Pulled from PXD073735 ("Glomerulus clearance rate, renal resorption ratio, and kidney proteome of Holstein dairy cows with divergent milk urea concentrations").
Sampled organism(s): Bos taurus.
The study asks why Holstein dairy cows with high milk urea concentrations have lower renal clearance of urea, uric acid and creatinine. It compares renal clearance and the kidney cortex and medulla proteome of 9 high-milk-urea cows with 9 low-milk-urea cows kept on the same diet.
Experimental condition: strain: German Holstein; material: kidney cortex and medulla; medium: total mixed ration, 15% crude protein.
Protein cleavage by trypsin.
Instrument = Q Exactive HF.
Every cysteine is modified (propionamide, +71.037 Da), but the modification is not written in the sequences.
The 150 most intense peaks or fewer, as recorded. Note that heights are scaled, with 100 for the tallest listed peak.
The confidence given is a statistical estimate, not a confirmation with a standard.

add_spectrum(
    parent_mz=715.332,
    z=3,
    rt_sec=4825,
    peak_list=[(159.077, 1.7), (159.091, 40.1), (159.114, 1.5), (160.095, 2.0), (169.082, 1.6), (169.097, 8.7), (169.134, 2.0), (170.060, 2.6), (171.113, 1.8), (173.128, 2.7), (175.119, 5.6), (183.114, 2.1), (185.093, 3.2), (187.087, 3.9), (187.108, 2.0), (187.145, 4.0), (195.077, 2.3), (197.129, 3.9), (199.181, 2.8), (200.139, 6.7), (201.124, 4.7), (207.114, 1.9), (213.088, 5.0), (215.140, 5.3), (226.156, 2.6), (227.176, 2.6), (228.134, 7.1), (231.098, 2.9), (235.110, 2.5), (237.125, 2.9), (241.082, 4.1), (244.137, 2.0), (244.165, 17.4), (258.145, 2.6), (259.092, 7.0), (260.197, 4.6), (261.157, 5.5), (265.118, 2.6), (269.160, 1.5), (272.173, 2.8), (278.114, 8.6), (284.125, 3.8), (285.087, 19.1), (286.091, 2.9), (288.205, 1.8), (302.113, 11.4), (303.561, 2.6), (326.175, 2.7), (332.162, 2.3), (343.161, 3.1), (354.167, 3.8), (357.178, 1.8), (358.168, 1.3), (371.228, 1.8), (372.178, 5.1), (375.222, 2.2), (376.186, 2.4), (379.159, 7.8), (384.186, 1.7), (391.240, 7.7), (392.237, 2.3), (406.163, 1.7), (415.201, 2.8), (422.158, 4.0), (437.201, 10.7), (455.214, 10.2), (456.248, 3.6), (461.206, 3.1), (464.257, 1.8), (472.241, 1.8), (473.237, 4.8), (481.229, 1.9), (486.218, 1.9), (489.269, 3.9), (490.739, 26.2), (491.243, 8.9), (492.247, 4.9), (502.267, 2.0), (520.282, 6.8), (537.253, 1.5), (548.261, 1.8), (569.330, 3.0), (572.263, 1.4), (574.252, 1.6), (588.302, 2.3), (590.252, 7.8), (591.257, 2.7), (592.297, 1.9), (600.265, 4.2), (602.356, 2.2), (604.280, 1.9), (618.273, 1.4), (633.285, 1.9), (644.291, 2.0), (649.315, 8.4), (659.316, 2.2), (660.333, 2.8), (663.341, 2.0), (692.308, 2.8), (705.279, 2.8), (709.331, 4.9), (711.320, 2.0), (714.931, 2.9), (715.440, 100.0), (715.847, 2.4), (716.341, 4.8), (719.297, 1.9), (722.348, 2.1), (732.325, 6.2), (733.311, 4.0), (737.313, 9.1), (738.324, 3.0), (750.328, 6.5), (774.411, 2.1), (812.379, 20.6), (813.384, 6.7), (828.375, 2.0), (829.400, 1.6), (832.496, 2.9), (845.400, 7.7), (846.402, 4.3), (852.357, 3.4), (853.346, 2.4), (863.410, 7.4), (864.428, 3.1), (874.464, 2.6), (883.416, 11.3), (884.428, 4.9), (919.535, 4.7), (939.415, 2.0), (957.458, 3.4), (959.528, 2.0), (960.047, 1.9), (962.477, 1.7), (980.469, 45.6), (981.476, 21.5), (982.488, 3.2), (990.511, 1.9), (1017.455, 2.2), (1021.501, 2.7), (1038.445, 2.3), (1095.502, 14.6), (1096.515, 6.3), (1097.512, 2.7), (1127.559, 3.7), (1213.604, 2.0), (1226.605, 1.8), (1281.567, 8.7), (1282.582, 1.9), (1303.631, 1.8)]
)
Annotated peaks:
244.17 → y2
520.28 → y4
649.32 → y5
812.38 → y6
883.42 → y7
980.47 → y8
490.74 → y8++
1095.50 → y9
1281.57 → y10
259.09 → b2
372.18 → b3
750.33 → b6
863.41 → b7
226.16 → y2-H2O
502.27 → y4-H2O
241.08 → b2-H2O
354.17 → b3-H2O
455.21 → b4-H2O
618.27 → b5-H2O
732.33 → b6-H2O
733.31 → b6-NH3
845.40 → b7-H2O
231.10 → a2
709.33 → parent-H2O+++
169.10 → internal PA
185.09 → internal DP-CO
187.15 → internal LT-CO
197.13 → internal LT-H2O
200.14 → internal NI-CO
213.09 → internal DP
215.14 → internal LT
228.13 → internal NI
237.13 → internal TY-CO
265.12 → internal TY
278.11 → internal YN
284.13 → internal DPA
302.11 → internal WD
332.16 → internal PAY
379.16 → internal TYN
406.16 → internal EEF
422.16 → internal YEE
492.25 → internal LTYN
737.31 → internal PAYEEF
159.09 → Imm-W
160.10 → Imm-W isotope
491.24 → y8++ isotope
813.38 → y6 isotope
846.40 → b7-H2O isotope
981.48 → y8 isotope
1282.58 → y10 isotope
Best hit: EELTYNIWDPAYEEFPK
Confidence: almost certain, 99%
Also possible: nothing close
Mods: none
Molecular formula: C101H138N20O32
Calculated mass: 2142.9786 Da
Intensity explained: 52%
Bonds covered: 11 of 16
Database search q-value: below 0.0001
Protein: Transporter (SLC6A19, G5E6L1)
Protein positions: 556-572
Precursor neutral mass: 2142.974 Da